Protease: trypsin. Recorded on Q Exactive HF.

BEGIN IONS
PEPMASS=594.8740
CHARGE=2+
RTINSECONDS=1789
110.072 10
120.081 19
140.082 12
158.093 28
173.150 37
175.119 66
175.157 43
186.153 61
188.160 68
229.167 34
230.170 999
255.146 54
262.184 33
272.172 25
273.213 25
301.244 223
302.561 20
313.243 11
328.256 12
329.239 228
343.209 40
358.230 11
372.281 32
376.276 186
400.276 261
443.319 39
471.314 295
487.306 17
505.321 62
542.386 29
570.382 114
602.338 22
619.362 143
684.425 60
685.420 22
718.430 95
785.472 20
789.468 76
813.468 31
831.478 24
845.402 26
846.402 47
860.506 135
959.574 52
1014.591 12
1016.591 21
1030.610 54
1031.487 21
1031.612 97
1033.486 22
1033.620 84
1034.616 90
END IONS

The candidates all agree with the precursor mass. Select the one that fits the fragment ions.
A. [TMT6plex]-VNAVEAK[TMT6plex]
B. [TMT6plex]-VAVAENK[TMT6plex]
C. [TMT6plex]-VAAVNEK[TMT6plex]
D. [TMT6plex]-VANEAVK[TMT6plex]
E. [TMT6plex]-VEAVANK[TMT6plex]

Chosen: C ([TMT6plex]-VAAVNEK[TMT6plex]). b and y ions that find a matching peak: 4 for A, 8 for B, 12 for C, 6 for D and 4 for E.

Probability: 0.99
Identified fragments:
230.170: tag ion
301.244: a1
329.239: b1
372.281: a2
376.276: y1
400.276: b2
443.319: a3
471.314: b3
487.306: y2-H2O
505.321: y2
542.386: a4
570.382: b4
602.338: y3-NH3
619.362: y3
684.425: b5
718.430: y4
785.472: a6
789.468: y5
813.468: b6
860.506: y6